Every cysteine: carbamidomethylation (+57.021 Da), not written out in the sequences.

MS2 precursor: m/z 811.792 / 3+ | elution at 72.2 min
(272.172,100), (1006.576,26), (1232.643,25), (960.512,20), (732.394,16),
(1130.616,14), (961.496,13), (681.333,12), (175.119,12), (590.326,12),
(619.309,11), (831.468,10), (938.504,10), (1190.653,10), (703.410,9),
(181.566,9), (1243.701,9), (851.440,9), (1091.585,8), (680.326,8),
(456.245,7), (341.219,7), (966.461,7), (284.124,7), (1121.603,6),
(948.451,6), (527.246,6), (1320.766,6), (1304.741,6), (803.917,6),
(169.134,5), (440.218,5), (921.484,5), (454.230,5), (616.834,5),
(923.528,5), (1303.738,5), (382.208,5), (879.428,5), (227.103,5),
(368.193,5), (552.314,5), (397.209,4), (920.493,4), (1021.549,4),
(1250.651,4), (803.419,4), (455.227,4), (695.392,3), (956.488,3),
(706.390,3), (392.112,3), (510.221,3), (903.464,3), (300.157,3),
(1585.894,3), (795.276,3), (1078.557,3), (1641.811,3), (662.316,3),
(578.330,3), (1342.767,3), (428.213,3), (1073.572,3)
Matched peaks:
mz,ion
175.119,y1
428.213,K(+42.01)EQ internal
578.330,b5
590.326,y5
703.410,y6
706.390,b6
831.468,y7
903.464,b8-H2O
921.484,b8
960.512,y8
1021.549,b17-NH3++
1073.572,b18++
1091.585,b9
1121.603,b19-NH3++
1130.616,y9
1190.653,b10
1243.701,y10
1303.738,b11
1304.741,b11 isotope
1342.767,y11
Sequences that fit:
1. VLDHLQNTK(+42.01)VIK(+42.01)EQLSQSLR (confidence 90%)
Modified residues: acetylation on K9 and acetylation on K12; Elemental formula: C106H181N31O34; Calculated mass: 2432.3387 Da; Cleavages seen: 12 of 19; Organism: Saccharomyces cerevisiae; Residues the ladder does not order: V1-L5, N7-T8, S16-S18

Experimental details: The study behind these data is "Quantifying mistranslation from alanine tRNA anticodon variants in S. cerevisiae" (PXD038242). The sample was prepared from Saccharomyces cerevisiae. Sample details: material: cells; medium: medium lacking leucine and uracil. For digestion, trypsin was used. Instrument: Orbitrap Eclipse (fragmentation by HCD).